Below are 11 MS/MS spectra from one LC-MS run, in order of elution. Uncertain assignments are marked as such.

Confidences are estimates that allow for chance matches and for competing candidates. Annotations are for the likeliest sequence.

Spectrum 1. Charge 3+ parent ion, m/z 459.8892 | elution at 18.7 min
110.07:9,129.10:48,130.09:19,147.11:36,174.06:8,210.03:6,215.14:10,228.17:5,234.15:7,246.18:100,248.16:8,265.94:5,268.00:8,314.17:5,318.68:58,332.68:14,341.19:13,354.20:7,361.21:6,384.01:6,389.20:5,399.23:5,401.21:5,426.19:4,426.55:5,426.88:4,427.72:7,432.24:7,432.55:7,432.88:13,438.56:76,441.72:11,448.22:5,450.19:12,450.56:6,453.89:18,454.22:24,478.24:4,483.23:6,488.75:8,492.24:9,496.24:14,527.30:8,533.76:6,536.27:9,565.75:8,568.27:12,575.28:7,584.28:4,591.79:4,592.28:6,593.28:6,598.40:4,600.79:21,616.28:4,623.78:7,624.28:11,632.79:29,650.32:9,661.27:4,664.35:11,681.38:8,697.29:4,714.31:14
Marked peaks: 147.11 [y1 +K]; 248.16 [y2 +T]; 496.24 [y4 +TM[+15.9949]]; 714.31 [y5 +W[+31.9898]]; 426.19 [y6²⁺ +H]; 568.27 [y8²⁺ +RQ]; 632.79 [y9²⁺ +E]; 399.23 [b3 +LER]; 527.30 [b4 +Q]; 664.35 [b5 +H]; 332.68 [b5²⁺]; 441.72 [b6²⁺ +W[+31.9898]]; 492.24 [b7²⁺ +T]; 565.75 [b8²⁺ +M[+15.9949]]; 616.28 [b9²⁺ +T]; 129.10 [y1-H2O]; 130.09 [y1-NH3]; 432.24 [y4-CH4SO]; 650.32 [y5-CH4SO]; 697.29 [y5-NH3]; 536.27 [y8-CH4SO²⁺]; 600.79 [y9-CH4SO²⁺]; 623.78 [y9-H2O²⁺]; 624.28 [y9-NH3²⁺]; 483.23 [b7-H2O²⁺]; 215.14 [a2]; 438.56 [p-CH4SO³⁺]; 453.89 [p-H2O³⁺]; 454.22 [p-NH3³⁺]; 110.07 [immonium H]
Match: LERQHW[+31.9898]TM[+15.9949]TK, probability 0.90
Formula: C58H92N18O19S; Precursor mass error: -3.6 ppm; Source protein: Transcription intermediary factor 1-beta (TRIM28, Q13263)

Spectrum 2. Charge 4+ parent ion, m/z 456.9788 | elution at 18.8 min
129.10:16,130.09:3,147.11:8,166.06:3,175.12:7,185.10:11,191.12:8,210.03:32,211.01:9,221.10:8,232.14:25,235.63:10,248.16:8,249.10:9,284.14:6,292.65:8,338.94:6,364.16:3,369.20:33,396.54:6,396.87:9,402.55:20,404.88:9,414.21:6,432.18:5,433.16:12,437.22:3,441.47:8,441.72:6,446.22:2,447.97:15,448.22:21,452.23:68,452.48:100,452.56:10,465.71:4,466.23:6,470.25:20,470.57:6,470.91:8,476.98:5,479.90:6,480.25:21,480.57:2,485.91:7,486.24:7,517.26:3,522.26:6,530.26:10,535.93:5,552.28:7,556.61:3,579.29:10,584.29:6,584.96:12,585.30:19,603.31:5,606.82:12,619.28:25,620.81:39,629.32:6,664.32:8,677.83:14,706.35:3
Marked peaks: 175.12 [y1 +R]; 232.14 [y2 +G]; 369.20 [y3 +H]; 185.10 [y3²⁺]; 470.25 [y4 +T]; 235.63 [y4²⁺]; 584.29 [y5 +N]; 292.65 [y5²⁺]; 603.31 [y11²⁺]; 402.55 [y11³⁺]; 535.93 [y14³⁺ +RED]; 584.96 [y15³⁺ +F]; 619.28 [b5]; 552.28 [b10²⁺]; 620.81 [b11²⁺ +H]; 414.21 [b11³⁺]; 677.83 [b12²⁺ +N]; 452.23 [b12³⁺]; 485.91 [b13³⁺ +T]; 284.14 [y5-NH3²⁺]; 466.23 [y8-NH3²⁺]; 486.24 [b4-H2O]; 191.12 [a2]; 452.48 [p-NH3⁴⁺]; 585.30 [y15³⁺ isotope]
Match: AFREDGSLRAHNTHGR isolated at M+1, probability 0.99
Formula: C75H118N30O24; Source protein: Zinc finger protein 114 (ZNF114, Q8NC26)

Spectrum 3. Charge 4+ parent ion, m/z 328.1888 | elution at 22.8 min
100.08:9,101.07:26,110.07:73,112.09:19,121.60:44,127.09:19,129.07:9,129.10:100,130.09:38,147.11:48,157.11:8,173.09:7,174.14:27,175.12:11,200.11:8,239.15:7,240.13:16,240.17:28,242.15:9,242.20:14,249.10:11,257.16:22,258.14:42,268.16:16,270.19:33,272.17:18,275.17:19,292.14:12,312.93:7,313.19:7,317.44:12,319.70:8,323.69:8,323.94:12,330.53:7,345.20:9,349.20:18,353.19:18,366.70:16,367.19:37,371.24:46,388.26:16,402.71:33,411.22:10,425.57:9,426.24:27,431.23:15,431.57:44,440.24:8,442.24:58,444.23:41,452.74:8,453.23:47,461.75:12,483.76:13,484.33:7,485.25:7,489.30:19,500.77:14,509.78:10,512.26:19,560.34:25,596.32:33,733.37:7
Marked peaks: 147.11 [y1 +K]; 275.17 [y2 +Q]; 388.26 [y3 +L]; 489.30 [y4 +T]; 560.34 [y5 +A]; 349.20 [y6²⁺ +H]; 270.19 [b2 +RL]; 442.24 [b4 +GD]; 411.22 [b7²⁺ +K[+43.0058]HA]; 461.75 [b8²⁺ +T]; 129.10 [y1-H2O]; 130.09 [y1-NH3]; 257.16 [y2-H2O]; 258.14 [y2-NH3]; 426.24 [y7-NH3²⁺]; 483.76 [y8-NH3²⁺]; 512.26 [y9-NH3²⁺]; 127.09 [b2-NH3²⁺]; 596.32 [b5-NH3]; 733.37 [b6-NH3]; 366.70 [b6-H2O²⁺]; 367.19 [b6-NH3²⁺]; 402.71 [b7-NH3²⁺]; 452.74 [b8-H2O²⁺]; 453.23 [b8-NH3²⁺]; 509.78 [b9-NH3²⁺]; 242.20 [a2]; 323.69 [p-H2O⁴⁺]; 323.94 [p-NH3⁴⁺]; 173.09 [int AT]; 242.15 [int LQ]; 101.07 [immonium Q]; 110.07 [immonium H]; 112.09 [immonium R-NH3]
Match: RLGDK[+43.0058]HATLQK, probability 0.65 / [+43.0058]-RLGDKHATLQK, probability 0.20 / anything else, probability 0.15
Too few site-determining ions to place the modification firmly.
Source protein: Transcription intermediary factor 1-beta (TRIM28, Q13263)

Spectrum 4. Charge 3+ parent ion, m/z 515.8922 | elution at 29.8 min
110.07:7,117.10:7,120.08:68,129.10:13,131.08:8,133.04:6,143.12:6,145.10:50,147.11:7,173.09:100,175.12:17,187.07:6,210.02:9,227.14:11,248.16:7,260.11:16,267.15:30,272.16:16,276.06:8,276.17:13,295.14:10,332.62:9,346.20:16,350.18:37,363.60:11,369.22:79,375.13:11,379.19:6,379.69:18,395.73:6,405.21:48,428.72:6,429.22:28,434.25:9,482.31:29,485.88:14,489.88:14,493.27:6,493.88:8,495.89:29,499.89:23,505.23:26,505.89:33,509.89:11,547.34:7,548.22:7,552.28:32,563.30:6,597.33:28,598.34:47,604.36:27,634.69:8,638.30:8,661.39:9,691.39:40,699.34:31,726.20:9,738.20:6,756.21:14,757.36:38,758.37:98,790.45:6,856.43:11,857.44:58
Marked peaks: 147.11 [y1 +K]; 434.25 [y3 +MR]; 547.34 [y4 +L]; 604.36 [y5 +G]; 691.39 [y6 +S]; 346.20 [y6²⁺]; 790.45 [y7 +V]; 395.73 [y7²⁺]; 756.21 [b7]; 129.10 [y1-H2O]; 738.20 [b7-H2O]; 509.89 [p-H2O³⁺]
Match: SRSGEGEVSGLMRK, carrying an iron(III) ion in place of three protons (+52.911 Da) at an undetermined site, probability 0.40 / anything else, probability 0.60

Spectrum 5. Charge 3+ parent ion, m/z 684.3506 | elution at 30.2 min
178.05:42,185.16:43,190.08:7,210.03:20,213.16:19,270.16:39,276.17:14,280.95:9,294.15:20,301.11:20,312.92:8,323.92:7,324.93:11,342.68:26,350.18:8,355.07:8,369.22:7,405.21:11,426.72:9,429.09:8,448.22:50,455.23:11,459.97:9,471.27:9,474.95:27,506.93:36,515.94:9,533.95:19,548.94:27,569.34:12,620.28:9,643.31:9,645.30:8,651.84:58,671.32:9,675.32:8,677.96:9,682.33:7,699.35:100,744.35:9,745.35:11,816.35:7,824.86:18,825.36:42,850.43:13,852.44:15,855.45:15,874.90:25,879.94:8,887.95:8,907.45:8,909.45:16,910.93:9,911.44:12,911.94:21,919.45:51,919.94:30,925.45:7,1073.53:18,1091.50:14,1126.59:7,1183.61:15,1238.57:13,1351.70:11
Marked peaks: 369.22 [y3 +PPR]; 294.15 [y5²⁺ +M[+15.9949]A]; 342.68 [y6²⁺ +P]; 852.44 [y8 +PA]; 426.72 [y8²⁺]; 909.45 [y9 +G]; 455.23 [y9²⁺]; 919.94 [y18²⁺]; 213.16 [b2 +IV]; 569.34 [b5 +AER]; 887.95 [y18-CH4SO²⁺]; 910.93 [y18-H2O²⁺]; 276.17 [b5-H2O²⁺]; 185.16 [a2]; 911.44 [y18-H2O²⁺ isotope]; 911.94 [y18-H2O²⁺ 2nd isotope]
Match: IVAERP[+15.9949]GTNSTGPAPM[+15.9949]APPR, probability 0.35 / anything else, probability 0.65

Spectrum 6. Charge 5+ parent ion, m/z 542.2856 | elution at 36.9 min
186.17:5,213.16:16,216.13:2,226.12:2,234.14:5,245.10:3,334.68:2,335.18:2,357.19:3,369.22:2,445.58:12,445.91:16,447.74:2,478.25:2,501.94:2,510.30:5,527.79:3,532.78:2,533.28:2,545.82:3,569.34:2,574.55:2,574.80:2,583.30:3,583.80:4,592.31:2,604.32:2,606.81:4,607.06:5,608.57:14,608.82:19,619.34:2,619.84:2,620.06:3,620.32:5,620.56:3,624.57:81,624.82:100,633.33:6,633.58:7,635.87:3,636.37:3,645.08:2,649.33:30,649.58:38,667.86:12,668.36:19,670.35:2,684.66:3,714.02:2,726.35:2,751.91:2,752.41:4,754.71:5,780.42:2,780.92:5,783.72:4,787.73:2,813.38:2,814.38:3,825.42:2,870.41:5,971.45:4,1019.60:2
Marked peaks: 234.14 [y2 +SK]; 1019.60 [y10]; 510.30 [y10²⁺]; 545.82 [y11²⁺ +A]; 619.34 [y12²⁺ +M[+15.9949]]; 667.86 [y13²⁺ +P]; 445.58 [y13³⁺]; 751.91 [y15²⁺ +PA]; 780.42 [y16²⁺ +G]; 583.30 [y18³⁺ +ST]; 213.16 [b2 +IV]; 574.80 [b11²⁺]; 787.73 [b24³⁺]; 825.42 [b25³⁺ +L]; 216.13 [y2-H2O]; 635.87 [y13-CH4SO²⁺]; 670.35 [b6-H2O]; 445.91 [y13³⁺ isotope]; 619.84 [y12²⁺ isotope]; 636.37 [y13-CH4SO²⁺ isotope]; 668.36 [y13²⁺ isotope]; 780.92 [y16²⁺ isotope]
Match: IVAERPGTNSTGPAPM[+15.9949]APPRAPGPLSK with a sodium ion in place of a proton (+21.982 Da); the site is not settled, probability 0.40 / anything else, probability 0.60

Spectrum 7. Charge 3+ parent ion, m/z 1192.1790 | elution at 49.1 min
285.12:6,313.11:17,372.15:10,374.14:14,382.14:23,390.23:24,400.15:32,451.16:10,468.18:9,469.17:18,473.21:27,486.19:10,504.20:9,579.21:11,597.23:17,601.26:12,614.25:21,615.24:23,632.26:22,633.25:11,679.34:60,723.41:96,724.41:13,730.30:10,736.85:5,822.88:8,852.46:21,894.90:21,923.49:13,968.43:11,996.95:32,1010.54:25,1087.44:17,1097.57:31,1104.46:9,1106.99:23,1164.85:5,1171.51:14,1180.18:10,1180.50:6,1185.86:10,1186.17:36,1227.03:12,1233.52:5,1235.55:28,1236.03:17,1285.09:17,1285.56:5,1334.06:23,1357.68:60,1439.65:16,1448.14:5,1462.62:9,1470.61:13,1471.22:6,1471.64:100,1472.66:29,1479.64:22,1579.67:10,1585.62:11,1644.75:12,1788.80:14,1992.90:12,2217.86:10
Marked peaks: 390.23 [y4]; 723.41 [y7 +PHV]; 852.46 [y8 +E]; 923.49 [y9 +A]; 1010.54 [y10 +S]; 1097.57 [y11 +S]; 1357.68 [y13 +PY]; 679.34 [y13²⁺]; 736.85 [y14²⁺ +D]; 1644.75 [y16 +GD]; 822.88 [y16²⁺]; 1788.80 [y18 +GS]; 894.90 [y18²⁺]; 968.43 [y19²⁺ +F]; 1992.90 [y20 +G]; 996.95 [y20²⁺]; 1106.99 [y22²⁺ +GY]; 1171.51 [y23²⁺ +E]; 1235.55 [y24²⁺ +Q]; 1285.09 [y25²⁺ +V]; 1471.64 [y28²⁺ +PM[+15.9949]E]; 504.20 [b6]; 632.26 [b7 +Q]; 1104.46 [b11]; 1227.03 [y24-NH3²⁺]; 1439.65 [y28-CH4SO²⁺]; 1462.62 [y28-H2O²⁺]; 313.11 [b4-NH3]; 400.15 [b5-NH3]; 486.19 [b6-H2O]; 614.25 [b7-H2O]; 615.24 [b7-NH3]; 1087.44 [b11-NH3]; 1185.86 [p-H2O³⁺]; 1186.17 [p-NH3³⁺]; 374.14 [int PM[+15.9949]E]; 473.21 [int PM[+15.9949]EV]; 601.26 [int PM[+15.9949]EVQ]
Match: QGSGSSQPM[+15.9949]EVQEGYGFGSGDDPYSSAEPHVSGVK isolated at M+1, probability 0.70 / QGSGSSQPM[+15.9949]EVQ[+0.9840]EGYGFGSGDDPYSSAEPHVSGVK, probability 0.10 / QGSGSSQ[+0.9840]PM[+15.9949]EVQEGYGFGSGDDPYSSAEPHVSGVK, probability 0.05
Source protein: Transcription intermediary factor 1-beta (TRIM28, Q13263)

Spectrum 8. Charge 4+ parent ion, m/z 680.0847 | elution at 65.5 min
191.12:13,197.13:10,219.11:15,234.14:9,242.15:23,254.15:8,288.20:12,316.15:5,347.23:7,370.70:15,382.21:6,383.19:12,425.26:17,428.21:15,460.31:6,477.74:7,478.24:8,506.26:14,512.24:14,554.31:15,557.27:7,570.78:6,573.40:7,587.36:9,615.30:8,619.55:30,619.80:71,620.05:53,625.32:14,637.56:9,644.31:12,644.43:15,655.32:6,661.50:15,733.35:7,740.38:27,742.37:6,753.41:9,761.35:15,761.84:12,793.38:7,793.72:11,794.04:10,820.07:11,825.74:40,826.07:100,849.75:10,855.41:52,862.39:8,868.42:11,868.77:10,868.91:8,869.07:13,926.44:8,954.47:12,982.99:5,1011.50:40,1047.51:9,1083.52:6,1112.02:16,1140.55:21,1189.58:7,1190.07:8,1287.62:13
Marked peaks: 288.20 [y2 +IR]; 425.26 [y3 +H]; 554.31 [y4 +E]; 740.38 [y5 +W]; 370.70 [y5²⁺]; 855.41 [y6 +D]; 428.21 [y6²⁺]; 954.47 [y7 +V]; 477.74 [y7²⁺]; 1011.50 [y8 +G]; 506.26 [y8²⁺]; 1140.55 [y9 +E]; 570.78 [y9²⁺]; 1287.62 [y10 +F]; 644.31 [y10²⁺]; 761.35 [y12²⁺ +SF]; 862.39 [y14²⁺ +SN[+0.9840]]; 926.44 [y15²⁺ +K]; 982.99 [y16²⁺ +I]; 1047.51 [y17²⁺ +E]; 1112.02 [y18²⁺ +E]; 1190.07 [y20²⁺ +GV]; 793.72 [y20³⁺]; 826.07 [y21³⁺ +P]; 619.80 [y21⁴⁺]; 849.75 [y22³⁺ +A]; 637.56 [y22⁴⁺]; 242.15 [b3 +IGA]; 254.15 [int PGV]; 383.19 [int PGVE]; 512.24 [int PGVEE]; 625.32 [int PGVEEI]; 620.05 [y21⁴⁺ isotope]
Match: IGAPGVEEIKSN[+0.9840]SFFEGVDWEHIR, probability 0.95
Formula: C123H181N31O39; Precursor mass error: -1.3 ppm; Source protein: Serine/threonine-protein kinase 38 (STK38, Q15208)

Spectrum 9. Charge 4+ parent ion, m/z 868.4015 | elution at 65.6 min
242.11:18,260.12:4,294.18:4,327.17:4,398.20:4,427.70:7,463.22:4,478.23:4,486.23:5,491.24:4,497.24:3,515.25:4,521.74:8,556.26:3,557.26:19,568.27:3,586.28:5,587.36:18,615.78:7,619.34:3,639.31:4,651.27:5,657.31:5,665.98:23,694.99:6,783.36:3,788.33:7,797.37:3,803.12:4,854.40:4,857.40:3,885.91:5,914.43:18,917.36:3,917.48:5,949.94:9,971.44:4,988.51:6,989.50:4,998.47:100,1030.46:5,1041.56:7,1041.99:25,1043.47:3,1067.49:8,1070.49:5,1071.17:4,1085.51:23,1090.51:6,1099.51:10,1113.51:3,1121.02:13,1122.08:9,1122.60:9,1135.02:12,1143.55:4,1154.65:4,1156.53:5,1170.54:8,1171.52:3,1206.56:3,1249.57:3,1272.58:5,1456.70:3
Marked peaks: 491.24 [y4]; 651.27 [y5 +C[+57.0215]]; 788.33 [y6 +H]; 1030.46 [y8 +LE]; 1143.55 [y9 +L]; 1272.58 [y10 +E]; 1456.70 [y12 +AL]; 857.40 [y15²⁺ +GAE]; 885.91 [y16²⁺ +G]; 914.43 [y17²⁺ +G]; 949.94 [y18²⁺ +A]; 998.47 [y19²⁺ +P]; 665.98 [y19³⁺]; 1041.99 [y20²⁺ +S]; 694.99 [y20³⁺]; 1085.51 [y21²⁺ +S]; 1121.02 [y22²⁺ +A]; 1156.53 [y23²⁺ +A]; 1249.57 [y25²⁺ +S[+27.9949]A]; 1071.17 [y34³⁺]; 260.12 [b3 +STA]; 515.25 [b6 +PSA]; 586.28 [b7 +A]; 657.31 [b8 +A]; 242.11 [b3-H2O]; 497.24 [b6-H2O]; 568.27 [b7-H2O]; 639.31 [b8-H2O]; 797.37 [b10-H2O]; 327.17 [int APSA]; 398.20 [int PSAAA]
Match: STAPSAAASASAS[+27.9949]AAASSPAGGGAEALELLEHC[+57.0215]GVC[+57.0215]R, probability 0.45 / STAPSAAASASASAAAS[+27.9949]SPAGGGAEALELLEHC[+57.0215]GVC[+57.0215]R, probability 0.25 / STAPSAAASAS[+27.9949]ASAAASSPAGGGAEALELLEHC[+57.0215]GVC[+57.0215]R, probability 0.10 / anything else, probability 0.20
Too few site-determining ions to place the modification firmly.

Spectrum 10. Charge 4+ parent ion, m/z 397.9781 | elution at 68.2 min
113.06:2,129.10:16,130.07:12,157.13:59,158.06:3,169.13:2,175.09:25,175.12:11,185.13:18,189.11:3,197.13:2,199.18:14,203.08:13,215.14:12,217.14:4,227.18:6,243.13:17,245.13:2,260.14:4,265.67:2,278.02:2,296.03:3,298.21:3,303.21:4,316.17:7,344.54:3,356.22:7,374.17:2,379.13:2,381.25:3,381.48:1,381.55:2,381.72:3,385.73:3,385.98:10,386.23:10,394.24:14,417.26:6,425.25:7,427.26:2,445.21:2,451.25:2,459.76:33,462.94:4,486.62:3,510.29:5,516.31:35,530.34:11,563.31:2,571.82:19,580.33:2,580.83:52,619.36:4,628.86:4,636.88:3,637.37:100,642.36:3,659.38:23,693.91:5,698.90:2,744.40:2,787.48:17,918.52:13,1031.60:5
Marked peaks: 175.12 [y1 +R]; 303.21 [y2 +K]; 417.26 [y3 +N]; 530.34 [y4 +L]; 265.67 [y4²⁺]; 659.38 [y5 +E]; 787.48 [y6 +K]; 394.24 [y6²⁺]; 918.52 [y7 +M]; 459.76 [y7²⁺]; 1031.60 [y8 +I]; 516.31 [y8²⁺]; 344.54 [y8³⁺]; 580.83 [y9²⁺ +Q[+0.9840]]; 637.37 [y10²⁺ +L]; 425.25 [y10³⁺]; 693.91 [y11²⁺ +I]; 462.94 [y11³⁺]; 486.62 [y12³⁺ +A]; 203.08 [b2 +MA]; 316.17 [b3 +I]; 385.73 [y6-NH3²⁺]; 451.25 [y7-NH3²⁺]; 571.82 [y9-H2O²⁺]; 628.86 [y10-NH3²⁺]; 175.09 [a2]; 157.13 [int AI-CO]; 185.13 [int AI]; 199.18 [int IL-CO]; 215.14 [int LQ[+0.9840]-CO]; 217.14 [int IM-CO]; 227.18 [int IL]; 243.13 [int LQ[+0.9840]]; 245.13 [int IM]; 260.14 [int MK]; 298.21 [int AIL]; 356.22 [int ILQ[+0.9840]]; 374.17 [int Q[+0.9840]IM]; 427.26 [int AILQ[+0.9840]]
Match: MAILQ[+0.9840]IMKELNKR, probability 0.99
Formula: C69H125N19O19S2; Precursor mass error: -0.5 ppm; Source protein: Transcription intermediary factor 1-beta (TRIM28, Q13263)

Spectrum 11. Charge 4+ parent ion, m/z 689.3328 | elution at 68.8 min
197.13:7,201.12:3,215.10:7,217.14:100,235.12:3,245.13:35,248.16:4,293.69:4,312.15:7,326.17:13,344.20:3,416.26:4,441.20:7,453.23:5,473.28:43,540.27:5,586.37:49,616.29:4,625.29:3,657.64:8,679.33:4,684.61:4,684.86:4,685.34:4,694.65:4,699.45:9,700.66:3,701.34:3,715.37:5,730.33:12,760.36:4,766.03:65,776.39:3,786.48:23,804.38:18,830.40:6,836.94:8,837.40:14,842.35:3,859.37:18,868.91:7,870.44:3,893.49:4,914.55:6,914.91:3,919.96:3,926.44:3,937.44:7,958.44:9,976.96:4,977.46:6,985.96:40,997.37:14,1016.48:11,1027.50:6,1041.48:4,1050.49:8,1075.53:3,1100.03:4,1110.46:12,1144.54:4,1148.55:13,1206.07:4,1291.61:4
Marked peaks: 248.16 [y2 +TK]; 715.37 [y6]; 830.40 [y7 +D]; 1016.48 [y8 +W]; 1144.54 [y9 +Q]; 1291.61 [y10 +F]; 868.91 [y14²⁺]; 937.44 [y15²⁺ +H]; 625.29 [y15³⁺]; 985.96 [y16²⁺ +P]; 657.64 [y16³⁺]; 1050.49 [y17²⁺ +E]; 700.66 [y17³⁺]; 1100.03 [y18²⁺ +V]; 1148.55 [y19²⁺ +P]; 766.03 [y19³⁺]; 1206.07 [y20²⁺ +D]; 804.38 [y20³⁺]; 837.40 [y21³⁺ +V]; 245.13 [b2 +MI]; 344.20 [b3 +V]; 1075.53 [b10]; 976.96 [y16-H2O²⁺]; 977.46 [y16-NH3²⁺]; 1041.48 [y17-H2O²⁺]; 217.14 [a2]; 197.13 [int PV]; 215.10 [int VD]; 235.12 [int PH]; 312.15 [int VDP]; 326.17 [int PVE]; 441.20 [int DPVE]
Match: MIVDPVEPHGEMKFQWDLN[-17.0265]AWTK, probability 0.70 / anything else, probability 0.30

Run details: Origin (species): Homo sapiens. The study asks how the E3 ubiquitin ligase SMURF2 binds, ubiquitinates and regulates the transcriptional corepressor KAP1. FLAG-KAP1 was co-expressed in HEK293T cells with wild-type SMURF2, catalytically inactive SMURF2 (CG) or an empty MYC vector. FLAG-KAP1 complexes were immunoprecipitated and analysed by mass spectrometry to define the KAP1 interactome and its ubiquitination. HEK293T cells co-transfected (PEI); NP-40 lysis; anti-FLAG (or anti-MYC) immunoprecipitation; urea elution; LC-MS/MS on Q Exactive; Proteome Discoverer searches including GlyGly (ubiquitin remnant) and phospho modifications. Sample conditions: strain: HEK293T; material: cells; genotype: FLAG-KAP1 overexpression. Protein digestion was performed with trypsin. Instrument and fragmentation method: Q Exactive, HCD.